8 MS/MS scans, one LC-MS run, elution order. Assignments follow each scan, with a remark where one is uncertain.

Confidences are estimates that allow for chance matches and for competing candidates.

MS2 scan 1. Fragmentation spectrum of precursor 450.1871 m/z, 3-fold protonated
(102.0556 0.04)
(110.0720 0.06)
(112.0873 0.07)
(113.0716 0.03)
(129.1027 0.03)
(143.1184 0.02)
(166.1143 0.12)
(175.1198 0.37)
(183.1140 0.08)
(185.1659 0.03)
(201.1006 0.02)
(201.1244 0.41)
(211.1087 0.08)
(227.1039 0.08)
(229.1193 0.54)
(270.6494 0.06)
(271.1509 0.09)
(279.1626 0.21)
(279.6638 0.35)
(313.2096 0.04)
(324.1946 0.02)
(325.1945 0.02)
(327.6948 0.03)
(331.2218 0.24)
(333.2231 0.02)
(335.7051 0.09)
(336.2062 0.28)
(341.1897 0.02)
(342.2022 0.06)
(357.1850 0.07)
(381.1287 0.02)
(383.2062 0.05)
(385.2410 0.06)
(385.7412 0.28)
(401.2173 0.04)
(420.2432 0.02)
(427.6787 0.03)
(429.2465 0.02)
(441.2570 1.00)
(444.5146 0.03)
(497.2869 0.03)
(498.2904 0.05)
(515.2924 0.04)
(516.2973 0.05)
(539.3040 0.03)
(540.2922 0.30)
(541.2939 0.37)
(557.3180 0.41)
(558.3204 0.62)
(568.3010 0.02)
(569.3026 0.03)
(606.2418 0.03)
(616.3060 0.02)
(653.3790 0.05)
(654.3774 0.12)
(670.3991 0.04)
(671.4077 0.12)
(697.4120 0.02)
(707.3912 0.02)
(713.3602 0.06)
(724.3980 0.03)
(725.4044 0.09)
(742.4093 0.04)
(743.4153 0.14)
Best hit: no reliable match

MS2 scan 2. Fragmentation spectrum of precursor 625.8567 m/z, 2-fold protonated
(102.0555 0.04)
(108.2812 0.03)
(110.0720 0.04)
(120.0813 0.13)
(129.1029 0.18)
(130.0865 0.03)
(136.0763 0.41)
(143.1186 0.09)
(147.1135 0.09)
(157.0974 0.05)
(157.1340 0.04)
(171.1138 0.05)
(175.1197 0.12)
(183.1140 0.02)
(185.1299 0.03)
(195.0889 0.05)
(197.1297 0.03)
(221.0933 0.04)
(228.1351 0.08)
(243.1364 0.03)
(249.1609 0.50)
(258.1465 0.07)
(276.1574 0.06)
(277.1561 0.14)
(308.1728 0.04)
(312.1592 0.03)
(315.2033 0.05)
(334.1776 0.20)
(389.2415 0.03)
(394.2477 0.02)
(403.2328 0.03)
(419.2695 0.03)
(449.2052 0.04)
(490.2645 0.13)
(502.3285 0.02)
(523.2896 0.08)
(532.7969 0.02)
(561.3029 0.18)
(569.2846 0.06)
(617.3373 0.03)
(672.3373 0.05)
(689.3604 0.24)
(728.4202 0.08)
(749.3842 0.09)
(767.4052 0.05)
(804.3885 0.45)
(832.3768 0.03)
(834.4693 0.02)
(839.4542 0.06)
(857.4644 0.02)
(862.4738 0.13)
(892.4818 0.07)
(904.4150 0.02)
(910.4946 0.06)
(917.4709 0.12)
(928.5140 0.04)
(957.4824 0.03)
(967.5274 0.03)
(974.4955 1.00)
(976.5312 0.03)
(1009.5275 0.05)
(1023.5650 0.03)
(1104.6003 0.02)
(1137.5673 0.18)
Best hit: none found

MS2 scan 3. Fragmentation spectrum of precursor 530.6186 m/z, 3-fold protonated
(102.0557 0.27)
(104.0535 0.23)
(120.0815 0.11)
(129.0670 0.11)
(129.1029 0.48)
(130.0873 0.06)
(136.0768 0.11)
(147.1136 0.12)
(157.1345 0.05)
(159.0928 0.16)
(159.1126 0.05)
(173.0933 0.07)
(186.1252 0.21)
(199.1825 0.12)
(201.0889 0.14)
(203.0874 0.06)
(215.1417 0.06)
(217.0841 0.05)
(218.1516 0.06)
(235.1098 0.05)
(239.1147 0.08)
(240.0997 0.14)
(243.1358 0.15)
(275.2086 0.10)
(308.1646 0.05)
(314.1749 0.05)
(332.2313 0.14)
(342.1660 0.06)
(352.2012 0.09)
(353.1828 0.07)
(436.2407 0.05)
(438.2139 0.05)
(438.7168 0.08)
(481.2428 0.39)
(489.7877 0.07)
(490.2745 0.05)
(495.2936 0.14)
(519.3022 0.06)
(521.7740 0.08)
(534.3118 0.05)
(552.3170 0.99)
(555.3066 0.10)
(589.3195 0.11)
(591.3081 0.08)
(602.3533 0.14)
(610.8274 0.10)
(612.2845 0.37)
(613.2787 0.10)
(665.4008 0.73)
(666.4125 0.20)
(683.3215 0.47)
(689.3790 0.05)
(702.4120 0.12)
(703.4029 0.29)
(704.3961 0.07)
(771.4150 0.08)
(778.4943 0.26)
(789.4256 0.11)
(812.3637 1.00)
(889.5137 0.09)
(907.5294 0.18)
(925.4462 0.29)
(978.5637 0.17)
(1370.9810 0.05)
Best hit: QQLE[Dehydrated]MAELLGYGKK
Chance of being right: 0.90
PTMs: dehydration on E4; Matched intensity: 73%; Residues the ladder does not order: Q1-L3
Peak annotations: 102.0557 [immonium E], 104.0535 [immonium M], 129.1029 [y1-H2O], 130.0873 [y1-NH3], 136.0768 [immonium Y], 147.1136 [y1], 173.0933 [int AE-CO], 186.1252 [int GK], 201.0889 [int AE], 203.0874 [int MA], 215.1417 [int EL-CO], 239.1147 [b2-H2O], 240.0997 [b2-NH3], 243.1358 [int EL], 275.2086 [y2], 314.1749 [int AEL], 332.2313 [y3], 352.2012 [b3-H2O], 353.1828 [b3-NH3], 481.2428 [b4], 489.7877 [y9^2+], 495.2936 [y4], 552.3170 [y5], 555.3066 [y10^2+], 610.8274 [y11^2+], 612.2845 [b5], 665.4008 [y6], 683.3215 [b6], 812.3637 [b7], 889.5137 [y8-H2O], 907.5294 [y8], 925.4462 [b8], 978.5637 [y9]

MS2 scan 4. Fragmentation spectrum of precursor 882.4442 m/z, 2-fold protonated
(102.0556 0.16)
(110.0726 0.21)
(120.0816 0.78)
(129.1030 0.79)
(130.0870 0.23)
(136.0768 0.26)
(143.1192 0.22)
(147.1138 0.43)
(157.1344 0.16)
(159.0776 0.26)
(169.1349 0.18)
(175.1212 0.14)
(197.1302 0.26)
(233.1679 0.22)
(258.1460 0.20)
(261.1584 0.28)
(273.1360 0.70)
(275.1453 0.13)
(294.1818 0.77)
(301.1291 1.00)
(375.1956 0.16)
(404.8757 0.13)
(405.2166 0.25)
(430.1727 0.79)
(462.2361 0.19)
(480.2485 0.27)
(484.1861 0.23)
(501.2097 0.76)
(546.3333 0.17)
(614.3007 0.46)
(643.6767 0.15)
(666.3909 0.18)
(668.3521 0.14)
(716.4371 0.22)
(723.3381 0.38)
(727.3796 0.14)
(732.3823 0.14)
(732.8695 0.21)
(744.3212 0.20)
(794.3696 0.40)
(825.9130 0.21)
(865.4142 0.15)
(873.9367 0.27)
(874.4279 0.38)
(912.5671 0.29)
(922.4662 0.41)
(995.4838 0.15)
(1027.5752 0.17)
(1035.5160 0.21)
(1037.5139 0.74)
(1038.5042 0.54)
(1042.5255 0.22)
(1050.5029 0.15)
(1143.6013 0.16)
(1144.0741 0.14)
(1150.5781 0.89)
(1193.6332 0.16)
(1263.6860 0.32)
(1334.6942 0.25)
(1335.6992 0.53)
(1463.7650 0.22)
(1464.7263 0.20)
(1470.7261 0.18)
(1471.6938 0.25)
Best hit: NWEAIIDKAGADADFK
Chance of being right: 0.99
PTMs: none; Matched intensity: 53%; Residues the ladder does not order: N1-W2, G10-D12, A13-D14
Peak annotations: 102.0556 [immonium E], 120.0816 [immonium F], 129.1030 [y1-H2O], 130.0870 [y1-NH3], 147.1138 [y1], 273.1360 [a2], 294.1818 [y2], 301.1291 [b2], 430.1727 [b3], 462.2361 [y4-H2O], 480.2485 [y4], 484.1861 [b4-NH3], 501.2097 [b4], 614.3007 [b5], 723.3381 [y7], 727.3796 [b6], 732.3823 [y14^2+], 794.3696 [y8], 873.9367 [precursor-NH3^2+], 922.4662 [y9], 1150.5781 [y11], 1334.6942 [y13], 1463.7650 [y14]

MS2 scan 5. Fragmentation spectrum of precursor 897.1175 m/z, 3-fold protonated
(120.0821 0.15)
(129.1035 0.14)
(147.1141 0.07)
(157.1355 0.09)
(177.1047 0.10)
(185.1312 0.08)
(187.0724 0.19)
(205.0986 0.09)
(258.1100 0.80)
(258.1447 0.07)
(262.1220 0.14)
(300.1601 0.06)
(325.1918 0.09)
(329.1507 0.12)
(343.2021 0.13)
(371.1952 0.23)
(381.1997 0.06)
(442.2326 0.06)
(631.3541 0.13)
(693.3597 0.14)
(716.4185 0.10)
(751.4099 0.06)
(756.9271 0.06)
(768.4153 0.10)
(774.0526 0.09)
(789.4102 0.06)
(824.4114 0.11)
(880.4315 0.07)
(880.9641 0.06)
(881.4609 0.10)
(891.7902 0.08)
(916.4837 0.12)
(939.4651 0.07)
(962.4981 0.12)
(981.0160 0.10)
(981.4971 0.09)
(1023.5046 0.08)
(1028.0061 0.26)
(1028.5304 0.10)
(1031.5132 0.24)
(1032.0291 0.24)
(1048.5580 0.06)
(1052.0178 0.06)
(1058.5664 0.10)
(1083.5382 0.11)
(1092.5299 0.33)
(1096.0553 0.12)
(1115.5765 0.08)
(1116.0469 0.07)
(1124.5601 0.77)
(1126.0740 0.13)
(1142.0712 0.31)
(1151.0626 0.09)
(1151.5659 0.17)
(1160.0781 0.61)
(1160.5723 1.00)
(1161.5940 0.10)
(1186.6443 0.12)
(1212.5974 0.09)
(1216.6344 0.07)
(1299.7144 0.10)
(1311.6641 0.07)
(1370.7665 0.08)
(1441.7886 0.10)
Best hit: ADALAGETEALAHQVDTVEHGAVEQK
Chance of being right: 0.90
PTMs: none; Matched intensity: 60%; Residues the ladder does not order: A1-D2, A12-Q14, D16-E19, G21-Q25
Peak annotations: 129.1035 [y1-H2O], 147.1141 [y1], 157.1355 [int AL-CO], 185.1312 [int AL], 187.0724 [b2], 258.1100 [b3], 258.1447 [y2-NH3], 300.1601 [int DAL], 343.2021 [a4], 371.1952 [b4], 442.2326 [b5], 631.3541 [y6], 768.4153 [y7], 824.4114 [y15^2+], 880.4315 [y8-NH3], 880.9641 [y16^2+], 881.4609 [y16^2+ isotope], 916.4837 [y17^2+], 981.0160 [y18^2+], 1031.5132 [y19^2+], 1096.0553 [y20^2+], 1116.0469 [y21-NH3^2+], 1124.5601 [y21^2+], 1151.0626 [y22-H2O^2+], 1151.5659 [y22-NH3^2+], 1160.0781 [y22^2+], 1160.5723 [y22^2+ isotope], 1212.5974 [y11], 1216.6344 [y23^2+], 1311.6641 [y12]

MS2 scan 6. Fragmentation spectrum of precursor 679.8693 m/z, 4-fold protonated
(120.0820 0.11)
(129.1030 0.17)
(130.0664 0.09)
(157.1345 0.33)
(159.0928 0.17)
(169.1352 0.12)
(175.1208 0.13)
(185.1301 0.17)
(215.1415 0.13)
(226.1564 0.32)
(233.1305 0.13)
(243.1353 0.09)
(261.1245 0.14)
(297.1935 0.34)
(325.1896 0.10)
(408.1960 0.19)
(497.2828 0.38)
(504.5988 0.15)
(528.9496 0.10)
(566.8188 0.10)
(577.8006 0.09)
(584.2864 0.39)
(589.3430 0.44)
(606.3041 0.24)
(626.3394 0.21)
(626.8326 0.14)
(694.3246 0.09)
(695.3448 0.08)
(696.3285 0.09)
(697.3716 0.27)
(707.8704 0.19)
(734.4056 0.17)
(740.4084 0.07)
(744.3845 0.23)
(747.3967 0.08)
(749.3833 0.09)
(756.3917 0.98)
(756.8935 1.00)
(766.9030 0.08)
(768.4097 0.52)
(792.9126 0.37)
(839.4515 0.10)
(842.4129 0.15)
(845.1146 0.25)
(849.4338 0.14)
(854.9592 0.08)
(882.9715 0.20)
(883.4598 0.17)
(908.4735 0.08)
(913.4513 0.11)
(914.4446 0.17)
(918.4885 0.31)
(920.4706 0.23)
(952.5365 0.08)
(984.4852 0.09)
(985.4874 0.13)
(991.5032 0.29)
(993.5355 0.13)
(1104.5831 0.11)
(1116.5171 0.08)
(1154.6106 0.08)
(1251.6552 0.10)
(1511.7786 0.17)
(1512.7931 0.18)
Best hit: ALPKGDWIAGT[Dehydrated]IPYFIAADKGGMVSR
Chance of being right: 0.85
Other possibilities: none of these, probability 0.15
PTMs: dehydration on T11; Matched intensity: 62%; Residues the ladder does not order: A1-L2, P3-W7, G10-I12, G21-S25
Peak annotations: 120.0820 [immonium F], 157.1345 [a2], 159.0928 [immonium W], 175.1208 [y1], 185.1301 [b2], 226.1564 [int PK], 233.1305 [int PY-CO], 261.1245 [int PY], 325.1896 [int IAGT[Dehydrated]], 408.1960 [int PYF], 504.5988 [y14^3+], 584.2864 [int PKGDW], 606.3041 [y6], 626.3394 [y12^2+], 697.3716 [int PKGDWI], 707.8704 [y13^2+], 734.4056 [y7], 747.3967 [y14-H2O^2+], 756.3917 [y14^2+], 756.8935 [y14^2+ isotope], 768.4097 [b7], 849.4338 [y8], 854.9592 [b16-NH3^2+], 882.9715 [y17^2+], 918.4885 [y18^2+], 920.4706 [y9], 952.5365 [b9], 991.5032 [y10], 1104.5831 [y11], 1251.6552 [y12], 1511.7786 [y14], 1512.7931 [y14 isotope]

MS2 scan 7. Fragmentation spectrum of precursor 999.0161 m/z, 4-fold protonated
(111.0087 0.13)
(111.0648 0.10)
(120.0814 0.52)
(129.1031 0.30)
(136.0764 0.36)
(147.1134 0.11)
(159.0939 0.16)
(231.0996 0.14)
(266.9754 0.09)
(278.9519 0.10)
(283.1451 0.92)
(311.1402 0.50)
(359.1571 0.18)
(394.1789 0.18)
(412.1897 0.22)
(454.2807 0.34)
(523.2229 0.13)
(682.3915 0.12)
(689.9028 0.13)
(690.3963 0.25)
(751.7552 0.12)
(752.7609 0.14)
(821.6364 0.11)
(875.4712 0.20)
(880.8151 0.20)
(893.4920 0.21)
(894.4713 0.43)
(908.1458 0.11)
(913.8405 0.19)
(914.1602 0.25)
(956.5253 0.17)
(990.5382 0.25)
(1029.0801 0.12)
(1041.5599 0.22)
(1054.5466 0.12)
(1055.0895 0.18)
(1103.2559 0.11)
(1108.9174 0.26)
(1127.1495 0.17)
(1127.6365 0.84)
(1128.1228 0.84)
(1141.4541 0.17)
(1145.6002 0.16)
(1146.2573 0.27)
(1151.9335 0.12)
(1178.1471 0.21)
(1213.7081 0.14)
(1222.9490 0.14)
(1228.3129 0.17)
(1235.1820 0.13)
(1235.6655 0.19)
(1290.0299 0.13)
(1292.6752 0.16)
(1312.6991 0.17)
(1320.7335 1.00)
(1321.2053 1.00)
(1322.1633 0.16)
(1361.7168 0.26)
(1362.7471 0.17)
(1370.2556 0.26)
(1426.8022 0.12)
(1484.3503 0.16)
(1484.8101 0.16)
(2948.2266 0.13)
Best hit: FYTEQGNWDLVGNNTPVFFLRDPLKFPDLN[Deamidated]HAVK
Chance of being right: 0.85
Other possibilities: none of these, probability 0.15
PTMs: deamidation on N30; Matched intensity: 57%; Residues the ladder does not order: F1-Y2, E4-Q5, G6-D9, G12-N13, P16-D22, P23-K25, P27-D28, L29-N30, H31-V33
Peak annotations: 120.0814 [immonium F], 129.1031 [y1-H2O], 136.0764 [immonium Y], 147.1134 [y1], 159.0939 [immonium W], 231.0996 [int TE], 283.1451 [a2], 311.1402 [b2], 359.1571 [int TEQ], 394.1789 [b3-H2O], 412.1897 [b3], 454.2807 [y4], 523.2229 [b4-H2O], 682.3915 [y6], 690.3963 [y12^2+], 880.8151 [y23^3+], 894.4713 [y8], 913.8405 [y24^3+], 1041.5599 [y9], 1108.9174 [y29^3+], 1127.6365 [y19^2+], 1141.4541 [b9], 1178.1471 [y20^2+], 1228.3129 [y32^3+], 1235.1820 [y21^2+], 1320.7335 [y23^2+], 1361.7168 [y24-NH3^2+], 1362.7471 [y12-NH3], 1370.2556 [y24^2+], 1426.8022 [y25^2+]

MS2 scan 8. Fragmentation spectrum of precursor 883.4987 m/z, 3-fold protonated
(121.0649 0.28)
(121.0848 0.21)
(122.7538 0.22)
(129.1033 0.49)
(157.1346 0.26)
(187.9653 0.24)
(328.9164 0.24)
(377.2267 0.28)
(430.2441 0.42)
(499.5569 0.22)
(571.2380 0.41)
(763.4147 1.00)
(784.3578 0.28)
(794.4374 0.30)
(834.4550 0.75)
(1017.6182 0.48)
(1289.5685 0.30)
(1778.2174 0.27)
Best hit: KFAVLPFTIPATDADLLAGYLPSAR as its M+1 isotope
Chance of being right: 0.60
Other possibilities: none of these, probability 0.40
Peak annotations: 430.2441 [y4], 571.2380 [int PATDAD], 763.4147 [y7], 794.4374 [b15^2+], 834.4550 [y8], 1017.6182 [b9]

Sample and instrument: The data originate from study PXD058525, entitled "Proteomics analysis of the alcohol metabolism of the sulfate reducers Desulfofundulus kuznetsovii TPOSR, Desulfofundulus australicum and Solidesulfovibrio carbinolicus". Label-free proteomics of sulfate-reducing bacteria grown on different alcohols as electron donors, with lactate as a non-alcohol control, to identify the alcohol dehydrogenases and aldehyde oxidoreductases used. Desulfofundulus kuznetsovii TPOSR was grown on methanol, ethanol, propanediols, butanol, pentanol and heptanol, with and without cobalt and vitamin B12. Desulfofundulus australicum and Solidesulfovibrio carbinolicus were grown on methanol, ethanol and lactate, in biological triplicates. Sample conditions: material: cells; genotype: wild type; treatment: electron donor: methanol; dose: 20 mM; medium: sulfate basal medium with cobalt and vitamin B12; time: mid-exponential phase. Proteins were proteolysed with trypsin. Fragmentation by HCD; spectra measured on Orbitrap Exploris 480.